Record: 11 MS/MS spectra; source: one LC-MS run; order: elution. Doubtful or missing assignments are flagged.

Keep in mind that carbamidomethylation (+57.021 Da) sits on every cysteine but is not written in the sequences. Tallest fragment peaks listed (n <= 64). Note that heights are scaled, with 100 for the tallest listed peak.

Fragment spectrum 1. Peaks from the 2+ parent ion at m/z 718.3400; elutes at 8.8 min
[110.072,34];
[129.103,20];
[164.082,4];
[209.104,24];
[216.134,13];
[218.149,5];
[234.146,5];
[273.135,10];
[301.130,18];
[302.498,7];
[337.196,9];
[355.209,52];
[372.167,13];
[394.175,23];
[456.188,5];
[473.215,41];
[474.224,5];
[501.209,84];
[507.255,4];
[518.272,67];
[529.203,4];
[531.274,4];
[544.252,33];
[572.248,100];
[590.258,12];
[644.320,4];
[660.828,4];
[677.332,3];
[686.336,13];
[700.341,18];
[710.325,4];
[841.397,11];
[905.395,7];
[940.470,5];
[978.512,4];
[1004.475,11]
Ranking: {"DTSKVM[Oxidation]NHICSK": "99%"}
Formula: C57H98N18O21S2 | Theoretical neutral mass: 1434.6595 Da | Share of listed intensity explained: 23% | Observed mass: 1434.665 Da
Ion assignments:
[110.072,34] imm(H);
[129.103,20] y1-H2O;
[164.082,4] ?;
[209.104,24] ?;
[216.134,13] y2-H2O;
[218.149,5] ?;
[234.146,5] y2;
[273.135,10] ?;
[301.130,18] ?;
[302.498,7] ?;
[337.196,9] ?;
[355.209,52] ?;
[372.167,13] ?;
[394.175,23] y3;
[456.188,5] ?;
[473.215,41] ?;
[474.224,5] ?;
[501.209,84] ?;
[507.255,4] y4;
[518.272,67] ?;
[529.203,4] ?;
[531.274,4] b5;
[544.252,33] ?;
[572.248,100] ?;
[590.258,12] ?;
[644.320,4] y5;
[660.828,4] y11^2;
[677.332,3] ?;
[686.336,13] prec-CH4SO^2;
[700.341,18] ?;
[710.325,4] ?;
[841.397,11] y7-CH4SO;
[905.395,7] y7;
[940.470,5] y8-CH4SO;
[978.512,4] ?;
[1004.475,11] y8

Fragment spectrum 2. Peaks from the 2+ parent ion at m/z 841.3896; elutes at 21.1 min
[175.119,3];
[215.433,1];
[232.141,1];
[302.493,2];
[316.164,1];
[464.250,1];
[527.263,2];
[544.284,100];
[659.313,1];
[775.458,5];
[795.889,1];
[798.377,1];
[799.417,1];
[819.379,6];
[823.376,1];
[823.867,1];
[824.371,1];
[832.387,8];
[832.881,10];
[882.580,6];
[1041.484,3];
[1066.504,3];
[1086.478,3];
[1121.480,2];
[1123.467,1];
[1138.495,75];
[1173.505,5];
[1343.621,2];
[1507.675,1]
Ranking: {"GTYGLSCQRDPNTGR": "90%"}
Formula: C67H108N24O25S | Theoretical neutral mass: 1680.7638 Da | Share of listed intensity explained: 86% | Observed mass: 1680.765 Da
Ion assignments:
[175.119,3] y1;
[215.433,1] ?;
[232.141,1] y2;
[302.493,2] ?;
[316.164,1] y3-NH3;
[464.250,1] ?;
[527.263,2] y5-NH3;
[544.284,100] y5;
[659.313,1] y6;
[775.458,5] ?;
[795.889,1] ?;
[798.377,1] ?;
[799.417,1] ?;
[819.379,6] ?;
[823.376,1] ?;
[823.867,1] ?;
[824.371,1] ?;
[832.387,8] prec-H2O^2;
[832.881,10] prec-NH3^2;
[882.580,6] ?;
[1041.484,3] ?;
[1066.504,3] ?;
[1086.478,3] y9-NH3;
[1121.480,2] b10-NH3;
[1123.467,1] ?;
[1138.495,75] b10;
[1173.505,5] y10-NH3;
[1343.621,2] y12-NH3;
[1507.675,1] b14

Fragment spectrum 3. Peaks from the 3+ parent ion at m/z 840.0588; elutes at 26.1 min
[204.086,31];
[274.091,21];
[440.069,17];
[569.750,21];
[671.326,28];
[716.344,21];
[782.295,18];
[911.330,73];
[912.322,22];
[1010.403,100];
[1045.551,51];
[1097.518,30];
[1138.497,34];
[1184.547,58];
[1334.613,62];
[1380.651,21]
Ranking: {"GLRPSCPNSQSPVKVEETCGCR": "90%"}
Formula: C100H168N34O36S3 | Theoretical neutral mass: 2517.1523 Da | Share of listed intensity explained: 73% | Observed mass: 2517.155 Da
Ion assignments:
[204.086,31] ?;
[274.091,21] ?;
[440.069,17] ?;
[569.750,21] y9^2;
[671.326,28] b6;
[716.344,21] ?;
[782.295,18] y6;
[911.330,73] y7;
[912.322,22] ?;
[1010.403,100] y8;
[1045.551,51] ?;
[1097.518,30] b10;
[1138.497,34] y9;
[1184.547,58] b11;
[1334.613,62] y11;
[1380.651,21] b13

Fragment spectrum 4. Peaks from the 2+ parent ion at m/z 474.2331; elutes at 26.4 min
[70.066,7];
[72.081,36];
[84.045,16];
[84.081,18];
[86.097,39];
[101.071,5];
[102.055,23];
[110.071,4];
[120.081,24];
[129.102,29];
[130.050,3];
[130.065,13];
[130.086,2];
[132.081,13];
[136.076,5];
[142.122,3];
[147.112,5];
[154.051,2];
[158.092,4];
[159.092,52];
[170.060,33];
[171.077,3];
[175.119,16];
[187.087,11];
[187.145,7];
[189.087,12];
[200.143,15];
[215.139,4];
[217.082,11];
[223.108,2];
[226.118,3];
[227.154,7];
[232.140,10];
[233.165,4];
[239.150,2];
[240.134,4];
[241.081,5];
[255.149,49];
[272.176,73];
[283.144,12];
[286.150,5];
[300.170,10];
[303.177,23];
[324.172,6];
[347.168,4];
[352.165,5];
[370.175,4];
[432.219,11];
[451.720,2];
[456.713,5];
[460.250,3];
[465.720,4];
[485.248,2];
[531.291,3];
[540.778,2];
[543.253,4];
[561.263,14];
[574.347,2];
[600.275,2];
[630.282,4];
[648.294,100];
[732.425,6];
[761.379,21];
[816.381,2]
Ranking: {"WLSEEQR": "99%"}
Formula: C41H62N12O14 | Theoretical neutral mass: 946.4508 Da | Share of listed intensity explained: 54% | Observed mass: 946.452 Da
Ion assignments:
[70.066,7] ?;
[72.081,36] ?;
[84.045,16] imm(E-H2O);
[84.081,18] ?;
[86.097,39] imm(L/I);
[101.071,5] imm(Q);
[102.055,23] imm(E);
[110.071,4] ?;
[120.081,24] ?;
[129.102,29] ?;
[130.050,3] ?;
[130.065,13] ?;
[130.086,2] ?;
[132.081,13] ?;
[136.076,5] ?;
[142.122,3] ?;
[147.112,5] ?;
[154.051,2] ?;
[158.092,4] y1-NH3;
[159.092,52] imm(W);
[170.060,33] ?;
[171.077,3] ?;
[175.119,16] y1;
[187.087,11] ?;
[187.145,7] ?;
[189.087,12] int SE-CO;
[200.143,15] ?;
[215.139,4] ?;
[217.082,11] int SE;
[223.108,2] ?;
[226.118,3] ?;
[227.154,7] ?;
[232.140,10] ?;
[233.165,4] ?;
[239.150,2] ?;
[240.134,4] ?;
[241.081,5] ?;
[255.149,49] ?;
[272.176,73] a2;
[283.144,12] ?;
[286.150,5] y2-NH3;
[300.170,10] b2;
[303.177,23] y2;
[324.172,6] ?;
[347.168,4] ?;
[352.165,5] ?;
[370.175,4] ?;
[432.219,11] y3;
[451.720,2] ?;
[456.713,5] ?;
[460.250,3] ?;
[465.720,4] prec-NH3^2;
[485.248,2] ?;
[531.291,3] ?;
[540.778,2] ?;
[543.253,4] y4-H2O;
[561.263,14] y4;
[574.347,2] ?;
[600.275,2] ?;
[630.282,4] y5-H2O;
[648.294,100] y5;
[732.425,6] ?;
[761.379,21] y6;
[816.381,2] ?

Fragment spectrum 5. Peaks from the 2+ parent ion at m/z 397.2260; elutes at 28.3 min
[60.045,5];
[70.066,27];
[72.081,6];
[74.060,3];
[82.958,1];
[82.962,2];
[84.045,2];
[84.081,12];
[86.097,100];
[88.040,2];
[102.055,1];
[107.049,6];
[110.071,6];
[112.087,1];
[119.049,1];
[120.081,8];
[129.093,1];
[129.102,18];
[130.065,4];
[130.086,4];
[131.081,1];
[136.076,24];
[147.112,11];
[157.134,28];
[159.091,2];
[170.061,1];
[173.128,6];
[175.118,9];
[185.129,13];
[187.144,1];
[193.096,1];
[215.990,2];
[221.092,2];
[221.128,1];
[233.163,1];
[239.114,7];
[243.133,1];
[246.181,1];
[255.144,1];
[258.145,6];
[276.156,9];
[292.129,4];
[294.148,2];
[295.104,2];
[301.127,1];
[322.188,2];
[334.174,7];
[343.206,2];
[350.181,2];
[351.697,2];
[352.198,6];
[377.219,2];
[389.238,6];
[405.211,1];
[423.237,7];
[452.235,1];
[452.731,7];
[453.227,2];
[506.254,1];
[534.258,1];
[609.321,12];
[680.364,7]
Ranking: {"LAGYLEK": "95%"}
Formula: C37H60N8O11 | Theoretical neutral mass: 792.4382 Da | Share of listed intensity explained: 65% | Observed mass: 792.437 Da
Ion assignments:
[60.045,5] ?;
[70.066,27] ?;
[72.081,6] ?;
[74.060,3] ?;
[82.958,1] ?;
[82.962,2] ?;
[84.045,2] imm(E-H2O);
[84.081,12] imm(K-NH3);
[86.097,100] imm(L/I);
[88.040,2] ?;
[102.055,1] imm(E);
[107.049,6] ?;
[110.071,6] ?;
[112.087,1] ?;
[119.049,1] ?;
[120.081,8] ?;
[129.093,1] ?;
[129.102,18] y1-H2O;
[130.065,4] ?;
[130.086,4] y1-NH3;
[131.081,1] ?;
[136.076,24] imm(Y);
[147.112,11] y1;
[157.134,28] a2;
[159.091,2] ?;
[170.061,1] ?;
[173.128,6] ?;
[175.118,9] ?;
[185.129,13] b2;
[187.144,1] ?;
[193.096,1] int GY-CO;
[215.990,2] ?;
[221.092,2] int GY;
[221.128,1] ?;
[233.163,1] ?;
[239.114,7] ?;
[243.133,1] int LE;
[246.181,1] ?;
[255.144,1] ?;
[258.145,6] y2-H2O;
[276.156,9] y2;
[292.129,4] int AGY;
[294.148,2] ?;
[295.104,2] ?;
[301.127,1] ?;
[322.188,2] ?;
[334.174,7] int GYL;
[343.206,2] ?;
[350.181,2] ?;
[351.697,2] ?;
[352.198,6] ?;
[377.219,2] a4;
[389.238,6] y3;
[405.211,1] b4;
[423.237,7] ?;
[452.235,1] ?;
[452.731,7] ?;
[453.227,2] ?;
[506.254,1] ?;
[534.258,1] ?;
[609.321,12] y5;
[680.364,7] y6

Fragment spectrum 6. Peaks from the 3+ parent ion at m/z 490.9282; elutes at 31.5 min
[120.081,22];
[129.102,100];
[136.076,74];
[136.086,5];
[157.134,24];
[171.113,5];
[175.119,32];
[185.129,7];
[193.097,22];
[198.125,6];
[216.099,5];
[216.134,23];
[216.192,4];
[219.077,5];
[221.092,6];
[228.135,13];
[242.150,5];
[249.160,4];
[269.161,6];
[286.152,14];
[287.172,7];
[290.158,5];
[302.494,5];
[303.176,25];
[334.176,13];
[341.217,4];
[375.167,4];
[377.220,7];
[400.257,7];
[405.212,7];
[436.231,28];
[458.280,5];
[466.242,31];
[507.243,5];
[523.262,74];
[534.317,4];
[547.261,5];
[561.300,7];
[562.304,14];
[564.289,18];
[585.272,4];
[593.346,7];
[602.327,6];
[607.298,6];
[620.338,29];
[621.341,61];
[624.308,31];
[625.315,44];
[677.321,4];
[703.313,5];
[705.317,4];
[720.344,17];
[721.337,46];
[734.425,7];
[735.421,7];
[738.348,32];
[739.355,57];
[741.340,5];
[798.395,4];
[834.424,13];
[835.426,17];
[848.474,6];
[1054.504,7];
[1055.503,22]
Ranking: {"SKAIGYLNTGYQR": "99%"}
Formula: C65H103N19O20 | Theoretical neutral mass: 1469.7627 Da | Share of listed intensity explained: 48% | Observed mass: 1469.763 Da
Ion assignments:
[120.081,22] ?;
[129.102,100] ?;
[136.076,74] imm(Y);
[136.086,5] ?;
[157.134,24] int AI-CO;
[171.113,5] int IG;
[175.119,32] y1;
[185.129,7] int AI;
[193.097,22] int GY-CO;
[198.125,6] b2-H2O;
[216.099,5] int NT;
[216.134,23] b2;
[216.192,4] ?;
[219.077,5] ?;
[221.092,6] int GY;
[228.135,13] int LN;
[242.150,5] int AIG;
[249.160,4] ?;
[269.161,6] b3-H2O;
[286.152,14] y2-NH3;
[287.172,7] b3;
[290.158,5] ?;
[302.494,5] ?;
[303.176,25] y2;
[334.176,13] int IGY;
[341.217,4] ?;
[375.167,4] ?;
[377.220,7] ?;
[400.257,7] b4;
[405.212,7] int AIGY;
[436.231,28] ?;
[458.280,5] ?;
[466.242,31] y3;
[507.243,5] ?;
[523.262,74] y4;
[534.317,4] ?;
[547.261,5] ?;
[561.300,7] ?;
[562.304,14] ?;
[564.289,18] ?;
[585.272,4] ?;
[593.346,7] ?;
[602.327,6] b6-H2O;
[607.298,6] ?;
[620.338,29] b6;
[621.341,61] ?;
[624.308,31] y5;
[625.315,44] ?;
[677.321,4] ?;
[703.313,5] ?;
[705.317,4] ?;
[720.344,17] y6-H2O;
[721.337,46] ?;
[734.425,7] ?;
[735.421,7] ?;
[738.348,32] y6;
[739.355,57] ?;
[741.340,5] ?;
[798.395,4] ?;
[834.424,13] ?;
[835.426,17] ?;
[848.474,6] ?;
[1054.504,7] y9-NH3;
[1055.503,22] ?

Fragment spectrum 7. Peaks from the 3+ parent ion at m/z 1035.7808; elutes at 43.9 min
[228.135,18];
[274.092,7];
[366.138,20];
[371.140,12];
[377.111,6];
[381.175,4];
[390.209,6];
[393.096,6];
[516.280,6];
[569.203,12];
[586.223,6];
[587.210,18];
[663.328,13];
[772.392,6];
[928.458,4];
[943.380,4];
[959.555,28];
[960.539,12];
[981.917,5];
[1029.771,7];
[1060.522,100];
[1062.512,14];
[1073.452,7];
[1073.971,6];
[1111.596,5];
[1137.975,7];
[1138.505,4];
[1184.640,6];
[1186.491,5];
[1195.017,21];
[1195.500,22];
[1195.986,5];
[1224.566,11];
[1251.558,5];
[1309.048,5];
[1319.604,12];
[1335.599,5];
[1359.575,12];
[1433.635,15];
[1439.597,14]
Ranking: {"QVCTDINECETGQHNCVPNSVCINTR": "90%"}
Formula: C121H197N41O47S4 | Theoretical neutral mass: 3104.3168 Da | Share of listed intensity explained: 61% | Observed mass: 3104.321 Da
Ion assignments:
[228.135,18] b2;
[274.092,7] ?;
[366.138,20] ?;
[371.140,12] b3-NH3;
[377.111,6] int CTD;
[381.175,4] ?;
[390.209,6] y3;
[393.096,6] ?;
[516.280,6] ?;
[569.203,12] ?;
[586.223,6] b5-H2O;
[587.210,18] b5-NH3;
[663.328,13] y5;
[772.392,6] ?;
[928.458,4] ?;
[943.380,4] b8-NH3;
[959.555,28] ?;
[960.539,12] ?;
[981.917,5] ?;
[1029.771,7] prec-H2O^3;
[1060.522,100] y9;
[1062.512,14] ?;
[1073.452,7] y18^2;
[1073.971,6] ?;
[1111.596,5] ?;
[1137.975,7] y19^2;
[1138.505,4] ?;
[1184.640,6] ?;
[1186.491,5] y20-NH3^2;
[1195.017,21] y20^2;
[1195.500,22] ?;
[1195.986,5] ?;
[1224.566,11] ?;
[1251.558,5] y21^2;
[1309.048,5] y22^2;
[1319.604,12] y11;
[1335.599,5] ?;
[1359.575,12] y23^2;
[1433.635,15] y12;
[1439.597,14] y24^2

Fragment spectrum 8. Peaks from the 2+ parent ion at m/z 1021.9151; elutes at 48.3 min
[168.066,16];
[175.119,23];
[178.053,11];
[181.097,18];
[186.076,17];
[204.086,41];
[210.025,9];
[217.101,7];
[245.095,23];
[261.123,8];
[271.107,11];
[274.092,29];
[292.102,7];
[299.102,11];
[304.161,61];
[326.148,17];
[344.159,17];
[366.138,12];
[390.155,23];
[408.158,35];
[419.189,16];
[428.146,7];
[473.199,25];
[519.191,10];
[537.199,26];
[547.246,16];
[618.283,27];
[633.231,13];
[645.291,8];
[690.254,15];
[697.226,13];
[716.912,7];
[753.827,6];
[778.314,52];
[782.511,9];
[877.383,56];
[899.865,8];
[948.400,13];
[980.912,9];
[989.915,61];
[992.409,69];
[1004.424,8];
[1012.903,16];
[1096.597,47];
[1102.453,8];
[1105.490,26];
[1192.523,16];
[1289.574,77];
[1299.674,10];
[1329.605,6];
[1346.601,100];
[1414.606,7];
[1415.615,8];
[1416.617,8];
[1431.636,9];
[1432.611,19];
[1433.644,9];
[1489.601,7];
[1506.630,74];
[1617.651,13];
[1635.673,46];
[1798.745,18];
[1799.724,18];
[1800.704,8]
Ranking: {"M[Oxidation]PYECGPSLDVCAQDER": "99%"}
Formula: C82H127N23O32S3 | Theoretical neutral mass: 2041.8180 Da | Share of listed intensity explained: 72% | Observed mass: 2041.816 Da
Ion assignments:
[168.066,16] ?;
[175.119,23] y1;
[178.053,11] ?;
[181.097,18] b2-CH4SO;
[186.076,17] ?;
[204.086,41] ?;
[210.025,9] ?;
[217.101,7] a2;
[245.095,23] b2;
[261.123,8] int PY;
[271.107,11] ?;
[274.092,29] ?;
[292.102,7] ?;
[299.102,11] ?;
[304.161,61] y2;
[326.148,17] ?;
[344.159,17] b3-CH4SO;
[366.138,12] ?;
[390.155,23] ?;
[408.158,35] b3;
[419.189,16] y3;
[428.146,7] ?;
[473.199,25] b4-CH4SO;
[519.191,10] b4-H2O;
[537.199,26] b4;
[547.246,16] y4;
[618.283,27] y5;
[633.231,13] b5-CH4SO;
[645.291,8] y11^2;
[690.254,15] b6-CH4SO;
[697.226,13] b5;
[716.912,7] ?;
[753.827,6] ?;
[778.314,52] y6;
[782.511,9] ?;
[877.383,56] y7;
[899.865,8] y15^2;
[948.400,13] y16^2;
[980.912,9] ?;
[989.915,61] prec-CH4SO^2;
[992.409,69] y8;
[1004.424,8] ?;
[1012.903,16] prec-H2O^2;
[1096.597,47] ?;
[1102.453,8] b10-CH4SO;
[1105.490,26] y9;
[1192.523,16] y10;
[1289.574,77] y11;
[1299.674,10] ?;
[1329.605,6] ?;
[1346.601,100] y12;
[1414.606,7] ?;
[1415.615,8] ?;
[1416.617,8] ?;
[1431.636,9] ?;
[1432.611,19] ?;
[1433.644,9] ?;
[1489.601,7] y13-NH3;
[1506.630,74] y13;
[1617.651,13] y14-H2O;
[1635.673,46] y14;
[1798.745,18] y15;
[1799.724,18] ?;
[1800.704,8] ?

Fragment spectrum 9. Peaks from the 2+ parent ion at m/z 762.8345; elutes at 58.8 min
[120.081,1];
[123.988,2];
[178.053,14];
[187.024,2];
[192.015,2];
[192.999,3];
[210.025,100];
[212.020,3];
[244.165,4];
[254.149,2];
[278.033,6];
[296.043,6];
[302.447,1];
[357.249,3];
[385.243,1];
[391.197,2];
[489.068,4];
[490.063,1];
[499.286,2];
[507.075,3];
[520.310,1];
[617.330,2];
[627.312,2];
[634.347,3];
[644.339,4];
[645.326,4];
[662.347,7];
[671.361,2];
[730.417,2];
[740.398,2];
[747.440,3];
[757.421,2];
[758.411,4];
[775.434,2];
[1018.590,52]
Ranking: {"KFHDACLDM[Oxidation]M[Oxidation]PK": "60%", "anything else": "40%"}
Observed mass: 1523.654 Da
Ion assignments:
[120.081,1] imm(F);
[123.988,2] ?;
[178.053,14] ?;
[187.024,2] ?;
[192.015,2] ?;
[192.999,3] ?;
[210.025,100] ?;
[212.020,3] ?;
[244.165,4] y2;
[254.149,2] ?;
[278.033,6] ?;
[296.043,6] ?;
[302.447,1] ?;
[357.249,3] ?;
[385.243,1] ?;
[391.197,2] y3;
[489.068,4] ?;
[490.063,1] ?;
[499.286,2] ?;
[507.075,3] ?;
[520.310,1] ?;
[617.330,2] ?;
[627.312,2] ?;
[634.347,3] ?;
[644.339,4] ?;
[645.326,4] ?;
[662.347,7] ?;
[671.361,2] ?;
[730.417,2] ?;
[740.398,2] ?;
[747.440,3] ?;
[757.421,2] ?;
[758.411,4] ?;
[775.434,2] ?;
[1018.590,52] ?

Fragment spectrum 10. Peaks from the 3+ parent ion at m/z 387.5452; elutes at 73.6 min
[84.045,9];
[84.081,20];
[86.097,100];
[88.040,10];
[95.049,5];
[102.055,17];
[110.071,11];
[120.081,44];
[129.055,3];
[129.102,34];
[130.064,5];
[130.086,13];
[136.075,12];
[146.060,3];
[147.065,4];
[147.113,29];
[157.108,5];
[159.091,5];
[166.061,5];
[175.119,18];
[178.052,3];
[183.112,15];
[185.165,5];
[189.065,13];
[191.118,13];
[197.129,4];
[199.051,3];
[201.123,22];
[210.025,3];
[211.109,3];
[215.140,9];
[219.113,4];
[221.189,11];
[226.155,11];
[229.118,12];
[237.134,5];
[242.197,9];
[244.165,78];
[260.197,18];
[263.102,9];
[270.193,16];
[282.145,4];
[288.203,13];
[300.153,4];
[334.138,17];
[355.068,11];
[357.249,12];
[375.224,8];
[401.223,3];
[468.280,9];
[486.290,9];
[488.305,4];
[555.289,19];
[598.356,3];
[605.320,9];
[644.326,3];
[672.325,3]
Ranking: {"EVAFDLEIPK": "99%"}
Formula: C54H85N11O17 | Theoretical neutral mass: 1159.6125 Da | Share of listed intensity explained: 64% | Observed mass: 1159.614 Da
Ion assignments:
[84.045,9] imm(E-H2O);
[84.081,20] imm(K-NH3);
[86.097,100] imm(L/I);
[88.040,10] imm(D);
[95.049,5] ?;
[102.055,17] a1;
[110.071,11] ?;
[120.081,44] imm(F);
[129.055,3] ?;
[129.102,34] y1-H2O;
[130.064,5] ?;
[130.086,13] y1-NH3;
[136.075,12] ?;
[146.060,3] ?;
[147.065,4] ?;
[147.113,29] y1;
[157.108,5] ?;
[159.091,5] ?;
[166.061,5] ?;
[175.119,18] ?;
[178.052,3] ?;
[183.112,15] ?;
[185.165,5] ?;
[189.065,13] ?;
[191.118,13] int AF-CO;
[197.129,4] ?;
[199.051,3] ?;
[201.123,22] a2;
[210.025,3] ?;
[211.109,3] b2-H2O;
[215.140,9] ?;
[219.113,4] int AF;
[221.189,11] ?;
[226.155,11] y2-H2O;
[229.118,12] b2;
[237.134,5] ?;
[242.197,9] ?;
[244.165,78] y2;
[260.197,18] ?;
[263.102,9] int FD;
[270.193,16] ?;
[282.145,4] b3-H2O;
[288.203,13] ?;
[300.153,4] b3;
[334.138,17] int AFD;
[355.068,11] ?;
[357.249,12] y3;
[375.224,8] ?;
[401.223,3] ?;
[468.280,9] y4-H2O;
[486.290,9] y4;
[488.305,4] ?;
[555.289,19] ?;
[598.356,3] ?;
[605.320,9] ?;
[644.326,3] ?;
[672.325,3] ?

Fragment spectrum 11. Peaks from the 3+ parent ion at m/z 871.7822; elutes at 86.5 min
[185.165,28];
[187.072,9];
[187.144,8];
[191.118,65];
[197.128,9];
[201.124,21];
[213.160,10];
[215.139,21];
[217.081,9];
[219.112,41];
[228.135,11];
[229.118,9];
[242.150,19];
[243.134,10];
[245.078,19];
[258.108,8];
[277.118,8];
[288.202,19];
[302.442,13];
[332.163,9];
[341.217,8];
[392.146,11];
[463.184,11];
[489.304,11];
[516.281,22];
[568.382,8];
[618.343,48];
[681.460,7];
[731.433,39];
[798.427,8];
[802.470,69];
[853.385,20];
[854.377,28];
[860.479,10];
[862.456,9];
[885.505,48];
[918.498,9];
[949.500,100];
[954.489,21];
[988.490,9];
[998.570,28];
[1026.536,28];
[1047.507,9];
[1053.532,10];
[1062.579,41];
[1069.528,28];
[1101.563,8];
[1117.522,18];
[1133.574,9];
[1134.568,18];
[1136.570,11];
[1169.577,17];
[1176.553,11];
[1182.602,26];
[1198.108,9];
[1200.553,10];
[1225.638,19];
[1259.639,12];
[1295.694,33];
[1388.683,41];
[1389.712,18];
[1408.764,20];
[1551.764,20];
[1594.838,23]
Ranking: {"LVKVQLSNDFDEYIM[Oxidation]AIEQTIK": "90%"}
Formula: C117H189N27O38S | Theoretical neutral mass: 2612.3408 Da | Share of listed intensity explained: 40% | Observed mass: 2612.325 Da
Ion assignments:
[185.165,28] a2;
[187.072,9] ?;
[187.144,8] ?;
[191.118,65] ?;
[197.128,9] ?;
[201.124,21] ?;
[213.160,10] b2;
[215.139,21] ?;
[217.081,9] ?;
[219.112,41] ?;
[228.135,11] ?;
[229.118,9] ?;
[242.150,19] ?;
[243.134,10] ?;
[245.078,19] ?;
[258.108,8] ?;
[277.118,8] ?;
[288.202,19] ?;
[302.442,13] ?;
[332.163,9] int IM[Oxidation]A;
[341.217,8] int VQL;
[392.146,11] int FDE;
[463.184,11] ?;
[489.304,11] y4;
[516.281,22] ?;
[568.382,8] b5;
[618.343,48] y5;
[681.460,7] b6;
[731.433,39] y6;
[798.427,8] ?;
[802.470,69] y7;
[853.385,20] ?;
[854.377,28] ?;
[860.479,10] ?;
[862.456,9] ?;
[885.505,48] y8-CH4SO;
[918.498,9] ?;
[949.500,100] y8;
[954.489,21] ?;
[988.490,9] ?;
[998.570,28] ?;
[1026.536,28] ?;
[1047.507,9] ?;
[1053.532,10] ?;
[1062.579,41] y9;
[1069.528,28] ?;
[1101.563,8] ?;
[1117.522,18] ?;
[1133.574,9] ?;
[1134.568,18] ?;
[1136.570,11] ?;
[1169.577,17] ?;
[1176.553,11] ?;
[1182.602,26] ?;
[1198.108,9] ?;
[1200.553,10] ?;
[1225.638,19] y10;
[1259.639,12] b11;
[1295.694,33] ?;
[1388.683,41] b12;
[1389.712,18] ?;
[1408.764,20] ?;
[1551.764,20] b13;
[1594.838,23] ?

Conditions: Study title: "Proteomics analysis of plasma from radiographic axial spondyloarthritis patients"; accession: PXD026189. The sample was taken from Homo sapiens. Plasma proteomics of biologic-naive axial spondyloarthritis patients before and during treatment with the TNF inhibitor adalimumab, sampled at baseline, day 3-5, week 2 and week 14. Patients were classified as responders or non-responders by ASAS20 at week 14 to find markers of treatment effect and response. The protease here was trypsin. Instrument = Q Exactive HF.